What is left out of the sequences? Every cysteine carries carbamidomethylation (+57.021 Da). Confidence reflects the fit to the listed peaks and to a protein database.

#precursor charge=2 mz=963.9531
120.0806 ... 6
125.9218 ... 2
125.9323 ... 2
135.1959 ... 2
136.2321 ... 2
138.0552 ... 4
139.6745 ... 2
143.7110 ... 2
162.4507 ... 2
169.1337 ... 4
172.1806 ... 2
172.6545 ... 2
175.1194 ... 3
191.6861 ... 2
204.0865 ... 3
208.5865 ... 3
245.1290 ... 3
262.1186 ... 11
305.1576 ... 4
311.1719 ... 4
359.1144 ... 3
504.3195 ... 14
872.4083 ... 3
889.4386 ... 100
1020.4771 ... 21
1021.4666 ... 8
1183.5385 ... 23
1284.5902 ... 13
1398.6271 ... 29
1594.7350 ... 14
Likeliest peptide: GGFAPVNTYMPPQGFMGR
Confidence: 0.90
Modifications: none
Bond coverage: 8 of 17
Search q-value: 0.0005
Peak identities: 175.1194 = y1, 889.4386 = y8, 1020.4771 = y9, 1183.5385 = y10, 1284.5902 = y11, 1398.6271 = y12, 1594.7350 = y14, 262.1186 = b3, 872.4083 = y8-NH3, 311.1719 = int(PVN), 120.0806 = Imm-F

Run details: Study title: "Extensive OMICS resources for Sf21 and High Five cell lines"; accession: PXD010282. Species listed for the study: Spodoptera frugiperda and Trichoplusia ni. Recorded for this sample: strain: High Five; material: cells; extract: tryptic peptides, high pH reversed-phase prefractionated; method: MaxQuant Andromeda peak list, HCD FTMS. Protein digestion was performed with trypsin. Fragments with a clear isotope pattern were recalculated as singly charged ions.